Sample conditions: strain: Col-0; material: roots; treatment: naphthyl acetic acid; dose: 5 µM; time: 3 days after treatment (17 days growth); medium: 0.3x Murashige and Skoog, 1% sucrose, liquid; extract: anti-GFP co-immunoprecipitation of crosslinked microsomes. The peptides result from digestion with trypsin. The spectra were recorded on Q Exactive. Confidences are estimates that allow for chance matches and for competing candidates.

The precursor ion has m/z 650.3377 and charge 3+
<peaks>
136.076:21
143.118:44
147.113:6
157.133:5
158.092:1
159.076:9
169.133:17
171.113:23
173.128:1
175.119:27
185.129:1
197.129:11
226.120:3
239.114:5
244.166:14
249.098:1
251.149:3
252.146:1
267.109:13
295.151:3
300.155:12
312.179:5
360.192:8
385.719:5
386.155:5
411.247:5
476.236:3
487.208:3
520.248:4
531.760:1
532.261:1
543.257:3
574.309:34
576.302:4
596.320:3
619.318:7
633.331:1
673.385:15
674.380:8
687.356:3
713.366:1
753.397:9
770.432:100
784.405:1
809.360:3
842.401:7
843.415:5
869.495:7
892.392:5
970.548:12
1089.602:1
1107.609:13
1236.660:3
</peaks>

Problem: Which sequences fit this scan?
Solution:
1. GLEYIHEHTVPVYVHR: 99%

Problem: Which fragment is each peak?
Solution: y1 (175.119), y2 (312.179), y3 (411.247), y4 (574.309), y5 (673.385), y6 (770.432), y6^2+ (385.719), y7 (869.495), y8 (970.548), y9 (1107.609), y10 (1236.660), y11^2+ (687.356), b2 (171.113), b3 (300.155), b5 (576.302), b6 (713.366), b7 (842.401), y1-NH3 (158.092), y2-NH3 (295.151), y6-NH3 (753.397), y9-H2O (1089.602), b9-H2O^2+ (531.760), a2 (143.118), VP-CO internal (169.133), VP internal (197.129), HT internal (239.114), HE-H2O internal (249.098), IH internal (251.149), HE internal (267.109), PVY internal (360.192), EYIH internal (543.257), PVYVH internal (596.320), immonium Y (136.076), b9-H2O^2+ M+1 (532.261)